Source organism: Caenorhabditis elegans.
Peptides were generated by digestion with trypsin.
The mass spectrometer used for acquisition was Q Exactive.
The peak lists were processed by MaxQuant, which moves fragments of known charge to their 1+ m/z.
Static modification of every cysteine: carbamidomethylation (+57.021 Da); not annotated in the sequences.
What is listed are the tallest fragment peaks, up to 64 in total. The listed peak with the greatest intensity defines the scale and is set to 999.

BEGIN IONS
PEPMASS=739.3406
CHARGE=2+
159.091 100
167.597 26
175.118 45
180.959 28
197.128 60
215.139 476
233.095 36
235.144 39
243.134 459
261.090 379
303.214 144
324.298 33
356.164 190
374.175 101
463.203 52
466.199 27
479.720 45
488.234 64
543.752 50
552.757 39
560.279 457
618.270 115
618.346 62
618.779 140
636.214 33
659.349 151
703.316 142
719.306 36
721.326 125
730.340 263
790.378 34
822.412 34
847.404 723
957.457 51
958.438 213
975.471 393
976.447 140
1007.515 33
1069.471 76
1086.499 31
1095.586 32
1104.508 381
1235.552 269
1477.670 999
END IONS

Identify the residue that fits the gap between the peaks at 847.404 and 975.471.
For a gap of 128.067, the match is glutamine (Q), with residue mass 128.059.

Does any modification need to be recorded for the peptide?
No reportable modification.

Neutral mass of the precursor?
It is 1476.667 Da, since (m/z − 1.00728) × 2 gives that value.

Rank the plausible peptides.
{"ELMEQGGDWERK": "99%"}

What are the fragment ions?
303.214 is y2, 790.378 is y6, 847.404 is y7, 975.471 is y8, 488.234 is y8++, 1104.508 is y9, 552.757 is y9++, 1235.552 is y10, 618.270 is y10++, 243.134 is b2, 374.175 is b3, 957.457 is y8-H2O, 958.438 is y8-NH3, 479.720 is y8-NH3++, 1086.499 is y9-H2O, 543.752 is y9-H2O++, 356.164 is b3-H2O, 215.139 is a2, 730.340 is prec-H2O++, 1477.670 is prec, 233.095 is internal-ME-CO, 261.090 is internal-ME, 159.091 is imm. W

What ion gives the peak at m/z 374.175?
Ion: b3. m/z: 374.175. Corresponds to the first 3 residues (ELM), charge 1+.

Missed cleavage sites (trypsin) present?
1, namely after R11.

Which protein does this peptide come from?
26S proteasome non-ATPase regulatory subunit 6 (rpn-7, Q20585), residues 180 to 191.